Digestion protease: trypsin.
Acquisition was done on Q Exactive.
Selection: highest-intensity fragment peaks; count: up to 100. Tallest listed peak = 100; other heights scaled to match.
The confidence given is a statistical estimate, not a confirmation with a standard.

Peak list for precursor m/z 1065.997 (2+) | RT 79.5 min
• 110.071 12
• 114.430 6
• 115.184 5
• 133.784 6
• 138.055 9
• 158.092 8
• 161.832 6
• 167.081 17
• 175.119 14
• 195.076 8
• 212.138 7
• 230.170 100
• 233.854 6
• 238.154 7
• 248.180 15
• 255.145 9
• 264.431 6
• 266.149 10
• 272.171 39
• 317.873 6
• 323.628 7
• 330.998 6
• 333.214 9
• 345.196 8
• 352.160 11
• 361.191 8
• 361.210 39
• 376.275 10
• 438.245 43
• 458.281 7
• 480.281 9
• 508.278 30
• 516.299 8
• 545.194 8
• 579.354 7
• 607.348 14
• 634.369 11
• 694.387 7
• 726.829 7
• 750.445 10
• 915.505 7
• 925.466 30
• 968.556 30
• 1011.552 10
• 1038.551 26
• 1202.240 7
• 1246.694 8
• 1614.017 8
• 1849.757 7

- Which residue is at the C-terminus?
  Arginine, i.e. R.

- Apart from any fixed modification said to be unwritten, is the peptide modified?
  Modified: yes (a TMT 6/10/11-plex tag on the N-terminus, phosphorylation on S11 and phosphorylation on S15).

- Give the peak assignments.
  158.092: y1-NH3; 175.119: y1; 230.170: intact tag; 255.145: y2-NH3; 272.171: y2; 333.214: a1; 361.210: b1; 438.245: y4-H3PO4; 480.281: a2; 508.278: b2; 579.354: a3; 607.348: b3; 634.369: y6-H3PO4; 694.387: b4; 925.466: b7; 1038.551: b8

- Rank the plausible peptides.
  [+229.1629]-MFVSSSGLPPS[+79.9663]PVPS[+79.9663]PR 99%